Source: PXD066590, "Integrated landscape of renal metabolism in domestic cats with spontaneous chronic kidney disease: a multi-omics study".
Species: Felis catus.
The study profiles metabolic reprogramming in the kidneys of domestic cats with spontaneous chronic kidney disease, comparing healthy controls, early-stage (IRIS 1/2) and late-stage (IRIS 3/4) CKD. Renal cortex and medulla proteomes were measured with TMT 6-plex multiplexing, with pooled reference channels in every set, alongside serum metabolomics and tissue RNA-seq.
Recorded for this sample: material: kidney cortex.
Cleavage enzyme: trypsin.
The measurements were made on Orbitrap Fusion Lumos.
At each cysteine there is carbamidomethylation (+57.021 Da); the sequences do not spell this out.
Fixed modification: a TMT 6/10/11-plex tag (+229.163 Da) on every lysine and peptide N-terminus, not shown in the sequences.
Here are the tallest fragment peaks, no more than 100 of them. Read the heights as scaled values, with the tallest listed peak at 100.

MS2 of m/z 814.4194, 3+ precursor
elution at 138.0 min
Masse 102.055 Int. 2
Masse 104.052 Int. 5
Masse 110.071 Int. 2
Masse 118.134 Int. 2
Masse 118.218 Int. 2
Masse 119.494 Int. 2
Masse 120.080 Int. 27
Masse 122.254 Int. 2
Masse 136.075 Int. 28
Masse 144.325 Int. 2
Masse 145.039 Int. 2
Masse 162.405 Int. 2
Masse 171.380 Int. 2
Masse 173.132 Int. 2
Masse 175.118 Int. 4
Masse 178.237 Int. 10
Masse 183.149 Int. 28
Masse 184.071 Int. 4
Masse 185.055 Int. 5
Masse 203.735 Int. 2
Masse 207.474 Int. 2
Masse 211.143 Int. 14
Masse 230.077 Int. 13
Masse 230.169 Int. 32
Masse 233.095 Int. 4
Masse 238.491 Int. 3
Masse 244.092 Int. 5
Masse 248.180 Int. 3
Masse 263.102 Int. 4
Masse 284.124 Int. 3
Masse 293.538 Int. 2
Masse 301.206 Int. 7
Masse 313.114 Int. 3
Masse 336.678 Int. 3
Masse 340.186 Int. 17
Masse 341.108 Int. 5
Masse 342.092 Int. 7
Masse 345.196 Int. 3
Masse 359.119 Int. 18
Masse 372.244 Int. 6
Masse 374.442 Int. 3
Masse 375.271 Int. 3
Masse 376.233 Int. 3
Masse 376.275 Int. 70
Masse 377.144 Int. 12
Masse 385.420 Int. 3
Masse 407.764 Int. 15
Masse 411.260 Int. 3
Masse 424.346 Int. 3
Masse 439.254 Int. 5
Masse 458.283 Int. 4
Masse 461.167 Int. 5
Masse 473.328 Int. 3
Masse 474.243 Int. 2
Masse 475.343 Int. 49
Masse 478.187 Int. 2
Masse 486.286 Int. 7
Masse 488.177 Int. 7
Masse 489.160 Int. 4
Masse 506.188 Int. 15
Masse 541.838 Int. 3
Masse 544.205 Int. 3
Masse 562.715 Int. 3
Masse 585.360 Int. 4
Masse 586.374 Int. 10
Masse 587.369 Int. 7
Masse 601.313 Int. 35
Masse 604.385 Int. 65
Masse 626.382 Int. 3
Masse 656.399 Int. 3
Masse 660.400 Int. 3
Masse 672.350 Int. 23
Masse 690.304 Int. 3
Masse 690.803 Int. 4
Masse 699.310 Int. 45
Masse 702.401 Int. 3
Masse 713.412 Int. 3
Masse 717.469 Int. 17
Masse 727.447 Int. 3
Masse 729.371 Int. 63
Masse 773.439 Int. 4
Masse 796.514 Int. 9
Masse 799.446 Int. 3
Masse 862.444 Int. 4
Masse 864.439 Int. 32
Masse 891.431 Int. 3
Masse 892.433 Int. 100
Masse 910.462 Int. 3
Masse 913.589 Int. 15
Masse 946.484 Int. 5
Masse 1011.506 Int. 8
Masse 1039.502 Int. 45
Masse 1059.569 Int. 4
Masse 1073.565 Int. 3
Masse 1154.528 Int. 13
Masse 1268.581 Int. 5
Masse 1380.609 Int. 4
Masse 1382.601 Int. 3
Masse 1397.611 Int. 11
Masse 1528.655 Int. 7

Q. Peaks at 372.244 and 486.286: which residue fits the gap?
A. Difference 114.042, in line with asparagine (N) (residue mass 114.043).

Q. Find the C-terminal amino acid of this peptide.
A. Lysine, i.e. K.

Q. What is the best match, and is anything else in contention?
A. AANDAGYFN(deam)NEMVPIEVK (95%)

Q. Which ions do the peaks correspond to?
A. 376.28 -> y1; 475.34 -> y2; 604.39 -> y3; 717.47 -> y4; 407.76 -> y5 2+; 913.59 -> y6; 301.21 -> b1; 372.24 -> b2; 486.29 -> b3; 601.31 -> b4; 672.35 -> b5; 729.37 -> b6; 892.43 -> b7; 1039.50 -> b8; 1154.53 -> b9; 1268.58 -> b10; 1397.61 -> b11; 1528.66 -> b12; 586.37 -> y3-H2O; 796.51 -> y5-H2O; 864.44 -> a7; 1011.51 -> a8; 183.15 -> int. PI-CO; 211.14 -> int. PI; 230.08 -> int. ND; 244.09 -> int. NE; 263.10 -> int. FN(deam); 340.19 -> int. PIE; 341.11 -> int. N(deam)NE-H2O; 359.12 -> int. N(deam)NE; 377.14 -> int. FN(deam)N; 439.25 -> int. VPIE; 506.19 -> int. FN(deam)NE; 102.06 -> Imm-E; 104.05 -> Imm-M; 120.08 -> Imm-F; 136.08 -> Imm-Y; 230.17 -> whole tag